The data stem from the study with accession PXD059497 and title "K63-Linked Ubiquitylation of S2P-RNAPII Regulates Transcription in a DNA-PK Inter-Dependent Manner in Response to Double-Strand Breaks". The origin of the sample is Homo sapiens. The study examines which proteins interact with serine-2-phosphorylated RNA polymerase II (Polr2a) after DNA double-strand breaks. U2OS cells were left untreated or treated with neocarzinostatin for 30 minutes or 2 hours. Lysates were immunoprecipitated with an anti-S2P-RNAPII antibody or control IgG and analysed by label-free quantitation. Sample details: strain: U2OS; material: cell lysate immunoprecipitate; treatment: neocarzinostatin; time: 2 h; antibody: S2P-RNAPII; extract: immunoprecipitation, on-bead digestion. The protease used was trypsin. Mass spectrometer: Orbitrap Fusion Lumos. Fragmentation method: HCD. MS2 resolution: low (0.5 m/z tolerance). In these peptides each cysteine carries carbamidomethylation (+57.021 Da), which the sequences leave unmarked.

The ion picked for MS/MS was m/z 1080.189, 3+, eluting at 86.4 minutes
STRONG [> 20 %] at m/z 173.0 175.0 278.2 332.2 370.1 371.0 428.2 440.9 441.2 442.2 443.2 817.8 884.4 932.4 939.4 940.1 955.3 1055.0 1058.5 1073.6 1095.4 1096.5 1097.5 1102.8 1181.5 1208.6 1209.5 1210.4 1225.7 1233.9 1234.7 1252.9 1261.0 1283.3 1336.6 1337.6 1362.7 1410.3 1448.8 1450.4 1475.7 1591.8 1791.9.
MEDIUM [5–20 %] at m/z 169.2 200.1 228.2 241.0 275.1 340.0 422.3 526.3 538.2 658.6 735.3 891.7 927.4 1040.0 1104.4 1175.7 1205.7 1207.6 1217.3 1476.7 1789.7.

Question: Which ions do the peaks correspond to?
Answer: 175.0 -> y1 +R | 939.4 -> y8 | 1102.8 -> y9 +Y | 1362.7 -> y11 +EM | 1475.7 -> y12 +L | 1789.7 -> y15 +AQD | 1448.8 -> y24 2+ | 228.2 -> b2 +AR | 932.4 -> b8 | 1095.4 -> b9 +Y | 1208.6 -> b10 +L | 1336.6 -> b11 +K | 526.3 -> b5-NH3 | 200.1 -> a2 | 1096.5 -> b9 iso1 | 1209.5 -> b10 iso1 | 1337.6 -> b11 iso1 | 1476.7 -> y12 iso1

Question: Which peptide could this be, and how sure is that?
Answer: ARDEAEMEYLKIAQDLEMYGVNYFAIR
Certainty: 0.99

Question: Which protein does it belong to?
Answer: Merlin (NF2, P35240), residues 199 to 225.

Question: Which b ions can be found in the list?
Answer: b2, b8, b9, b10 and b11.

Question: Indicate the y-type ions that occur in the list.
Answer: y1, y8, y9, y11, y12, y15 and y24.